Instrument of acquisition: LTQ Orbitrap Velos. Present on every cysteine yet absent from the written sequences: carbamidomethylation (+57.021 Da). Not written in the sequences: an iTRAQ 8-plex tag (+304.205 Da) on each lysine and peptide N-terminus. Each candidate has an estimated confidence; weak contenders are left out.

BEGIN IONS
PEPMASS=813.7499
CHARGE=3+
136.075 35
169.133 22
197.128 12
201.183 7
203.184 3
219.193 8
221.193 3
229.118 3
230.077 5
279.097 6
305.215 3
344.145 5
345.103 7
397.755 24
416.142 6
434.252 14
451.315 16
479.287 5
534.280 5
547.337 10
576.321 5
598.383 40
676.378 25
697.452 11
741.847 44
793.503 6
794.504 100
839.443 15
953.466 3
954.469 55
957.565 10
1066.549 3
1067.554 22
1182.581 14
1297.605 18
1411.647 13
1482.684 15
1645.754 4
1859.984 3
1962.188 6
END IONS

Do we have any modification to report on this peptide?
Nope.

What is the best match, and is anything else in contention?
ELEYDIDDNAYPVFK [firm, 99%]

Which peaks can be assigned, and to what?
136.075 is immonium Y; 169.133 is internal PV-28; 197.128 is internal PV; 229.118 is internal DI; 230.077 is internal DN; 279.097 is internal YD; 305.215 is intact tag; 344.145 is internal DID; 345.103 is internal DDN; 397.755 is y4(2+); 416.142 is internal DDNA; 434.252 is b1; 451.315 is y1; 479.287 is y5(2+); 547.337 is b2; 598.383 is y2; 676.378 is b3; 697.452 is y3; 794.504 is y4; 839.443 is b4; 954.469 is b5; 957.565 is y5; 1067.554 is b6; 1182.581 is b7; 1297.605 is b8; 1411.647 is b9; 1482.684 is b10; 1645.754 is b11

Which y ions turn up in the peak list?
y1, y2, y3, y4 and y5.

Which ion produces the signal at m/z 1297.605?
The peak at m/z 1297.605 is assigned to b8, which represents the first 8 residues (ELEYDIDD), charge 1+.